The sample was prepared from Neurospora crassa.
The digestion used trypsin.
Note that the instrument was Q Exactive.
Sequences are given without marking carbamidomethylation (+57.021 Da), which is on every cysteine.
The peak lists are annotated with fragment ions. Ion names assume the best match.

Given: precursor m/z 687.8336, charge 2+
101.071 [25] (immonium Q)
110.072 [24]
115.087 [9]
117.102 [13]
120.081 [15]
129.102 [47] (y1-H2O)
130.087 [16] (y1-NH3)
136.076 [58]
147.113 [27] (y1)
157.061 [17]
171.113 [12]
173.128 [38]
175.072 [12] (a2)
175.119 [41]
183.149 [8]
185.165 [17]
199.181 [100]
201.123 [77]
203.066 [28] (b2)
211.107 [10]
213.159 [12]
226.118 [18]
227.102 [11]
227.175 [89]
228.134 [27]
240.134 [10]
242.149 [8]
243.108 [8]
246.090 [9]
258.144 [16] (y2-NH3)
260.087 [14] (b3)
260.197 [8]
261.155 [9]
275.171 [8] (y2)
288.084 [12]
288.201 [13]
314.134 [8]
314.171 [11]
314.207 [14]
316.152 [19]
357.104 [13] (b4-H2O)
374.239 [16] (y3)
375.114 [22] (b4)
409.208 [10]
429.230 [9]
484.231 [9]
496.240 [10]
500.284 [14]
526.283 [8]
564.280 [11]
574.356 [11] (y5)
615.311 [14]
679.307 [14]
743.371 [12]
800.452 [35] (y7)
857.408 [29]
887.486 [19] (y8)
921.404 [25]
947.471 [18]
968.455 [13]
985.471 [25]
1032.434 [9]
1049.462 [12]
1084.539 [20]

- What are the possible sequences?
    SDGDLSPESIVQK, 0.90

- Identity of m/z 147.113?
  m/z 147.113 is labelled y1, which refers to the last residue (K), charge 1+.

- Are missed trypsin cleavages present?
  No site was missed.

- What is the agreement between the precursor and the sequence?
  From the calculated m/z, 687.8410, an error of -10.8 ppm follows.

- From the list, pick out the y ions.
  y1, y2, y3, y5, y7 and y8.